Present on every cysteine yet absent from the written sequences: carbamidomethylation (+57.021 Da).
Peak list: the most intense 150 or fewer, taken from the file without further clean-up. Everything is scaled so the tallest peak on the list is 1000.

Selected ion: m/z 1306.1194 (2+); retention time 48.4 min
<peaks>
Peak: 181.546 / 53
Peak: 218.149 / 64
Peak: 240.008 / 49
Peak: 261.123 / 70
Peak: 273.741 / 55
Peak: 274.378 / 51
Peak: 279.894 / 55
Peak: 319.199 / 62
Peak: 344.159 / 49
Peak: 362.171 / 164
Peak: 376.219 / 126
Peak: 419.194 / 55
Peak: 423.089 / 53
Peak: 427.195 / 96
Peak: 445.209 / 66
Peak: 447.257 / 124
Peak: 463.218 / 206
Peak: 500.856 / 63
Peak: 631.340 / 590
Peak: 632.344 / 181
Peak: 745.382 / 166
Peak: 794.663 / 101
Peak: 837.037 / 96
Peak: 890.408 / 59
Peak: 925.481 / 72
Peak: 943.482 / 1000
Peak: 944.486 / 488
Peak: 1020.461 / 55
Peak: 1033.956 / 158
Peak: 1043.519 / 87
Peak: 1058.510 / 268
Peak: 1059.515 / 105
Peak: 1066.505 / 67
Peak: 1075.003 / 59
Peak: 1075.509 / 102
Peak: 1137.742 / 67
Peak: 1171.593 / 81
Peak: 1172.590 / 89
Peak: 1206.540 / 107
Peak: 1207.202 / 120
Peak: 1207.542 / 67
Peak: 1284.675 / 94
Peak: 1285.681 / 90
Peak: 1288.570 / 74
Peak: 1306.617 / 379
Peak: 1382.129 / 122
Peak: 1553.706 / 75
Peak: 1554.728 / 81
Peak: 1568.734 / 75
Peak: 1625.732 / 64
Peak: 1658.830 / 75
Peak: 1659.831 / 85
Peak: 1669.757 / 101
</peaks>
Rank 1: TPYTPNSQYQM[Oxidation]LLDPTNPSAGTAK, 98%
Theoretical neutral mass: 2610.2272 Da | Explained intensity: 67% | Cleavages seen: 12 of 23 | Source protein: MYND-type zinc finger-containing chromatin reader ZMYND8 (ZMYND8, Q9ULU4) | Location: 367-390 | Precursor neutral mass: 2610.224 Da | Residues whose order the peaks leave open: T1-Y3, P5-M11, P15-T16, P18-S19, A23-K24
Marked peaks: 218.149 [y2]; 261.123 [int(PY)]; 319.199 [y3]; 344.159 [b3-H2O]; 362.171 [b3]; 376.219 [y4]; 427.195 [int(PNSQ)]; 445.209 [b4-H2O]; 447.257 [y5]; 463.218 [b4]; 631.340 [y7]; 632.344 [y7+i]; 745.382 [y8]; 925.481 [y10-H2O]; 943.482 [y10]; 944.486 [y10+i]; 1058.510 [y11]; 1059.515 [y11+i]; 1066.505 [y20-NH3^2]; 1075.003 [y20^2]; 1075.509 [y20^2+i]; 1171.593 [y12]; 1172.590 [y12+i]; 1284.675 [y13]; 1285.681 [y13+i]; 1658.830 [y16-CH4SO]; 1659.831 [y16-CH4SO+i]

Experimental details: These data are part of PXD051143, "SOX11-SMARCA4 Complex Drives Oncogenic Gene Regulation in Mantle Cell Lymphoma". The specimen is from Homo sapiens. Conditions of this sample: strain: JVM2; material: nuclear protein extract; genotype: BioID2-SOX11 fusion; treatment: doxycycline 0.1 ug/mL and biotin 50 uM; time: 24 h; extract: streptavidin pull-down of biotinylated proteins. The protease used was trypsin. MS instrument: Orbitrap Fusion Lumos | fragmentation: HCD.